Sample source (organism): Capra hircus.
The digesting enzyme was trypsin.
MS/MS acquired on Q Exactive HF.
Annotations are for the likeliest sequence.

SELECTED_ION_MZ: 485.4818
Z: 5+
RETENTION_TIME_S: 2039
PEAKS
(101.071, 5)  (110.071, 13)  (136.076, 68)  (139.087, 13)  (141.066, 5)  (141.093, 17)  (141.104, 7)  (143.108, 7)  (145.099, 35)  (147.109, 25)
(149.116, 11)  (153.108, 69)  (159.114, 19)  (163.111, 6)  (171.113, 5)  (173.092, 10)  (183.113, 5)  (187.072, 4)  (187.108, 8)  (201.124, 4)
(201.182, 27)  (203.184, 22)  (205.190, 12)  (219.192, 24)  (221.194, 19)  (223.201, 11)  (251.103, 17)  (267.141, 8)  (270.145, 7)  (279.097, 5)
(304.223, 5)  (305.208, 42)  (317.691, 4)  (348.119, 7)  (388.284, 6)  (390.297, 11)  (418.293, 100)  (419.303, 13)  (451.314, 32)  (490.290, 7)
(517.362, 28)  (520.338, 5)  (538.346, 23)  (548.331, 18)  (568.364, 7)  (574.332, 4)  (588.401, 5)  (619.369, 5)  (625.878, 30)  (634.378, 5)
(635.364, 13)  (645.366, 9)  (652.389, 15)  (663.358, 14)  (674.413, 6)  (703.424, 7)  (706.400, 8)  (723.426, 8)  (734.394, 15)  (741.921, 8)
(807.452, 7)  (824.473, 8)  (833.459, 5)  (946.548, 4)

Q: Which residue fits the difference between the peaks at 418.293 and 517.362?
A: The spacing comes out at 99.069. That corresponds to valine (V), residue mass 99.068.

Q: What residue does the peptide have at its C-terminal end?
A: Lysine [K].

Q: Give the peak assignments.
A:
136.08,imm. Y
171.11,int(VA)
173.09,int(TA)
187.11,int(SV)
251.10,int(YS)
279.10,int(DY)
305.21,whole tag
317.69,y3-H2O++
390.30,a1+
418.29,b1+
451.31,y1+
517.36,b2+
520.34,y2-H2O+
538.35,y2+
548.33,int(DK[iTRAQ8plex])
568.36,b5++
588.40,b3+
619.37,int(ADK[iTRAQ8plex])
625.88,b6++
634.38,y3-H2O+
635.36,y3-NH3+
652.39,y3+
663.36,int(DK[iTRAQ8plex]D)
703.42,b4+
706.40,y4-NH3+
723.43,y4+
734.39,int(ADK[iTRAQ8plex]D)
741.92,b8-H2O++
807.45,y5-NH3+
824.47,y5+

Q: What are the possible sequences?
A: [iTRAQ8plex]-IVADK[iTRAQ8plex]DYSVTANSK[iTRAQ8plex]
Conf.: 0.99